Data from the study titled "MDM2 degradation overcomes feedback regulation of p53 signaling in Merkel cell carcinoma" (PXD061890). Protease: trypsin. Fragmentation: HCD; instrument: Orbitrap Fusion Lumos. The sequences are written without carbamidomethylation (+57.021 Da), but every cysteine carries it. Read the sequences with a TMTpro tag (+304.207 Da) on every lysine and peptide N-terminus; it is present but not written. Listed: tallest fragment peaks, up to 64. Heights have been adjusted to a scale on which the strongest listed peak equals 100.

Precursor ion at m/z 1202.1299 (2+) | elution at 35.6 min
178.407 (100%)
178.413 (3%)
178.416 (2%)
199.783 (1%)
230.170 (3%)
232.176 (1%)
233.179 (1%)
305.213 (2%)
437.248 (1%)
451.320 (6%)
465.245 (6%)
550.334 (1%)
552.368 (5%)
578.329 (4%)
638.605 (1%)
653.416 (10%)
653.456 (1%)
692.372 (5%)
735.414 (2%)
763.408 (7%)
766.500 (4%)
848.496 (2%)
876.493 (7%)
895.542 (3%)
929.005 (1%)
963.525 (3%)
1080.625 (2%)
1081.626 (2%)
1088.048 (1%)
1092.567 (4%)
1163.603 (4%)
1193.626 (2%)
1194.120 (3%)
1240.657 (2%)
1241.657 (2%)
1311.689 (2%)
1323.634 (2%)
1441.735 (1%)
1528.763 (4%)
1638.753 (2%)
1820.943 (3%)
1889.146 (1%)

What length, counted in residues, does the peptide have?
The peptide has 16 residues.

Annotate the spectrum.
451.32 → y1
552.37 → y2
653.42 → y3
766.50 → y4
895.54 → y5
1080.63 → y7
1240.66 → y8
1311.69 → y9
465.25 → b1
578.33 → b2
692.37 → b3
763.41 → b4
876.49 → b5
963.53 → b6
1092.57 → b7
1163.60 → b8
1323.63 → b9
437.25 → a1
550.33 → a2
735.41 → a4
848.50 → a5
1193.63 → precursor-17^2
305.21 → cleaved tag
1081.63 → y7 M+1
1194.12 → precursor-17^2 M+1
1241.66 → y8 M+1

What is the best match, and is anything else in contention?
1. CINALSEACGQEITTK 99%

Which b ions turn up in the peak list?
b1, b2, b3, b4, b5, b6, b7, b8 and b9.

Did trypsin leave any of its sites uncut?
No, none.

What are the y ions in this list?
y1, y2, y3, y4, y5, y7, y8 and y9.